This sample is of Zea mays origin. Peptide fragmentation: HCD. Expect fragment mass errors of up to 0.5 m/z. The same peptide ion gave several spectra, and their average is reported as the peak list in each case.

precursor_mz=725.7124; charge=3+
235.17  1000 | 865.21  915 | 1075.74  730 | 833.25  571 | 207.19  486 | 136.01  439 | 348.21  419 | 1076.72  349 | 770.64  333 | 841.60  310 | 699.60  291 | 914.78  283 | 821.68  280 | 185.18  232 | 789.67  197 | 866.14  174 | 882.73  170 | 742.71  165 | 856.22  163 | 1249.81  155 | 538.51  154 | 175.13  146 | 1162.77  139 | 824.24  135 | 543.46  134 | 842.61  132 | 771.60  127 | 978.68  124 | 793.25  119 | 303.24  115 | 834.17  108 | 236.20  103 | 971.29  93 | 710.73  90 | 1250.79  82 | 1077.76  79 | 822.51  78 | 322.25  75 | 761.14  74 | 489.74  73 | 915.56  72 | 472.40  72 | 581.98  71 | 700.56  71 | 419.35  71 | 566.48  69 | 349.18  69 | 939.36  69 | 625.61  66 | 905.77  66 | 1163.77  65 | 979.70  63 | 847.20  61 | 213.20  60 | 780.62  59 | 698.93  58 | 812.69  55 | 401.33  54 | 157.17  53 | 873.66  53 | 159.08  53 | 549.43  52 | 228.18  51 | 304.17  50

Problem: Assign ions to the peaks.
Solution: 175.13 is y1 | 401.33 is y3 | 472.40 is y4 | 543.46 is y5 | 699.60 is y7 | 770.64 is y8 | 841.60 is y9 | 978.68 is y10 | 1075.74 is y11 | 538.51 is y11^2 | 1162.77 is y12 | 581.98 is y12^2 | 1249.81 is y13 | 698.93 is y14^2 | 742.71 is y15^2 | 793.25 is y16^2 | 821.68 is y17^2 | 865.21 is y18^2 | 914.78 is y19^2 | 971.29 is y20^2 | 235.17 is b2 | 348.21 is b3 | 157.17 is y1-H2O | 812.69 is y17-H2O^2 | 856.22 is y18-H2O^2 | 207.19 is a2 | 419.35 is a4 | 136.01 is imm. Y | 700.56 is y7 M+1 | 771.60 is y8 M+1 | 842.61 is y9 M+1 | 979.70 is y10 M+1 | 1076.72 is y11 M+1 | 1163.77 is y12 M+1 | 1250.79 is y13 M+1

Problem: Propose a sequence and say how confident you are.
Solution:
  YALVSGTSM(+15.99)SSPHAAGVAALLR: confident

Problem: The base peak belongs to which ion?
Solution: m/z 235.17, ion b2, the first 2 residues (YA), charge 1+.